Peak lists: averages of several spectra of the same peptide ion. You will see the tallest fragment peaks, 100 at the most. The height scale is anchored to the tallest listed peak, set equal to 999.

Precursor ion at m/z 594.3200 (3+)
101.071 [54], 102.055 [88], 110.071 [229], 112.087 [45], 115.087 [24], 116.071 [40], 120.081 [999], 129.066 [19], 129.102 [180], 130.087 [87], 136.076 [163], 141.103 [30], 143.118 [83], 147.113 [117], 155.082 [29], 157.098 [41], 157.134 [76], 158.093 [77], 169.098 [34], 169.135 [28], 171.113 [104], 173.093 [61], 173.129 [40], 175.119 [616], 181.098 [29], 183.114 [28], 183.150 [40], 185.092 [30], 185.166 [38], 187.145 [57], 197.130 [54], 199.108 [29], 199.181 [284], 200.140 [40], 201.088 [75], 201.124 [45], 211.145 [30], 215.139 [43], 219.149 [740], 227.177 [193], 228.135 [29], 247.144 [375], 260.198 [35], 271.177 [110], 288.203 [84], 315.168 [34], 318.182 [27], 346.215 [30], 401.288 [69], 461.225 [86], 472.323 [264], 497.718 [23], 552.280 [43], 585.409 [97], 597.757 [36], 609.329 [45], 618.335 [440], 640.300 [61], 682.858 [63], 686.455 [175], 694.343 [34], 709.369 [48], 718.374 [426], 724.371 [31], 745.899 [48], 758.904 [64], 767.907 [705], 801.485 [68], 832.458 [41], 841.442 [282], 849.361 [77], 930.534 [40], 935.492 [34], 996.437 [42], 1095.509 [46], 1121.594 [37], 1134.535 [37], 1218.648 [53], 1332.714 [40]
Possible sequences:
1) VFVAEPSVEDTIAILR + a sodium ion in place of a proton (+21.982 Da) (site open) | 0.99
Peaks accounted for:
* 102.055 = E immonium
* 112.087 = R-NH3 immonium
* 120.081 = F immonium
* 143.118 = internal-VA-CO
* 157.098 = internal-PS-CO
* 158.093 = y1-NH3
* 171.113 = internal-VA
* 173.093 = internal-AE-CO
* 175.119 = y1
* 185.092 = internal-PS
* 187.145 = internal-TI-CO
* 197.130 = internal-TI-H2O
* 199.181 = internal-IL-CO
* 201.088 = internal-AE
* 215.139 = internal-TI
* 219.149 = a2
* 227.177 = internal-IL
* 247.144 = b2
* 271.177 = y2-NH3
* 288.203 = y2
* 318.182 = internal-FVA
* 346.215 = b3
* 401.288 = y3
* 472.323 = y4
* 585.409 = y5
* 609.329 = y11-H2O(2+)
* 618.335 = y11(2+)
* 682.858 = y12(2+)
* 686.455 = y6
* 709.369 = y13-H2O(2+)
* 718.374 = y13(2+)
* 758.904 = y14-H2O(2+)
* 767.907 = y14(2+)
* 801.485 = y7
* 841.442 = y15(2+)

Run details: This sample is of Escherichia coli origin. Fragmentation: HCD.